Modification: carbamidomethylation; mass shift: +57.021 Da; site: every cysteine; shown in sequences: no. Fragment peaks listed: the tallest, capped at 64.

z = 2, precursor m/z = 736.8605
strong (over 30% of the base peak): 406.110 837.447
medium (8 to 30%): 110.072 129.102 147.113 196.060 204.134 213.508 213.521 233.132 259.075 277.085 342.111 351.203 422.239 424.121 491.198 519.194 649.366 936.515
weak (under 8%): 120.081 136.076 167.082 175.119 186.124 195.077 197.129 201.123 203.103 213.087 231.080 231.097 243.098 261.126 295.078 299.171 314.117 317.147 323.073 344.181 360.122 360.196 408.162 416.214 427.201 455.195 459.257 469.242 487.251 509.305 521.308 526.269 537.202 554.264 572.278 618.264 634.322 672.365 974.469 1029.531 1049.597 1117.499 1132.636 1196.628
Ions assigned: 120.081 is imm(F), 129.102 is y1-H2O+, 147.113 is y1+, 186.124 is y2-H2O+, 201.123 is int(VT), 204.134 is y2+, 213.087 is b2-CH4SO+, 233.132 is int(M[Oxidation]L-CO), 259.075 is b2-H2O+, 261.126 is int(M[Oxidation]L), 277.085 is b2+, 295.078 is int(M[Oxidation]M[Oxidation]), 299.171 is int(GAVA), 317.147 is int(TSGA), 351.203 is y3+, 360.122 is b3-CH4SO+, 360.196 is int(M[Oxidation]LV), 406.110 is b3-H2O+, 408.162 is int(M[Oxidation]M[Oxidation]L), 422.239 is y4+, 424.121 is b3+, 519.194 is b4-H2O+, 521.308 is y5+, 537.202 is b4+, 572.278 is b5-CH4SO+, 618.264 is b5-H2O+, 649.366 is y7+, 837.447 is y9+, 936.515 is y10+, 1049.597 is y11+, 1132.636 is y12-CH4SO+, 1196.628 is y12+
Sequence: EM[Oxidation]M[Oxidation]LVTSGAVAFGK
Chance of being right: 50%
Competing matches: EM[Oxidation]M[Oxidation]IVTSGAVAFGK, 50%

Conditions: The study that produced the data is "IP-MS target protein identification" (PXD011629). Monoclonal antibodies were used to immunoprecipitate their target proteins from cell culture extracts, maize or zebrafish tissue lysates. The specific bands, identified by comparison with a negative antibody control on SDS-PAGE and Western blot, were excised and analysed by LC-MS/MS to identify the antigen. Conditions of this sample: material: SDS-PAGE gel band of immunoprecipitate; treatment: immunoprecipitation with monoclonal antibody; extract: antibody pull-down, in-gel digest. Enzymatic digestion was performed using trypsin. Precursor fragmentation: HCD.